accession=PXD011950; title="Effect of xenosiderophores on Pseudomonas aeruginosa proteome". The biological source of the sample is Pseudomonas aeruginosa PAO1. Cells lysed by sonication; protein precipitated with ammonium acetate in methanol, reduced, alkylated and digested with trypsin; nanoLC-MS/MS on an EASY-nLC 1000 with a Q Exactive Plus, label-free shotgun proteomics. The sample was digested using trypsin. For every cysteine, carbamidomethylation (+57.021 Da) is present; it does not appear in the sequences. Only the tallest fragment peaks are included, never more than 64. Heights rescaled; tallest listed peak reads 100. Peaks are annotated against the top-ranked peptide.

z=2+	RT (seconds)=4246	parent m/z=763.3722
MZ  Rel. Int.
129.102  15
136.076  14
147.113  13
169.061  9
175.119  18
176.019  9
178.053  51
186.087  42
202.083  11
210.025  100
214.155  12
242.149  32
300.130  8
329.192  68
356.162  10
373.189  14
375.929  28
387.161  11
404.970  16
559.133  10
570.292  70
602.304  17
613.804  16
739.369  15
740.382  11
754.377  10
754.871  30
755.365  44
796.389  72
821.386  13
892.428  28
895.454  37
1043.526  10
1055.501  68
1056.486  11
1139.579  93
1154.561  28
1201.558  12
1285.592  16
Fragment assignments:
m/z 175.12: y1 +R
m/z 329.19: y3 +PG
m/z 602.30: y5 +CL
m/z 739.37: y6 +H
m/z 796.39: y7 +G
m/z 895.45: y8 +V
m/z 1139.58: y10 +PF
m/z 570.29: y10(2+)
m/z 613.80: y11(2+) +S
m/z 186.09: b2 +GQ
m/z 300.13: b3 +N
m/z 387.16: b4 +S
m/z 169.06: b2-NH3
m/z 754.38: precursor-H2O(2+)
m/z 202.08: int. NS
Proposed sequence: GQNSPFVGHCLPGR (prob. 0.99)
Elemental formula: C65H100N22O19S | Precursor error: +2.8 ppm | Bond coverage: 9 of 13 | Neutral mass: 1524.730 Da | Residues whose order the peaks leave open: G1-Q2, P5-F6, C10-L11, P12-G13
Probable second peptide in the scan: QLMVYAGESNMKR, 2+, precursor 763.88. Ions: b2 242.15, b3 373.19, y7 821.39, b8 892.43, y10 1154.56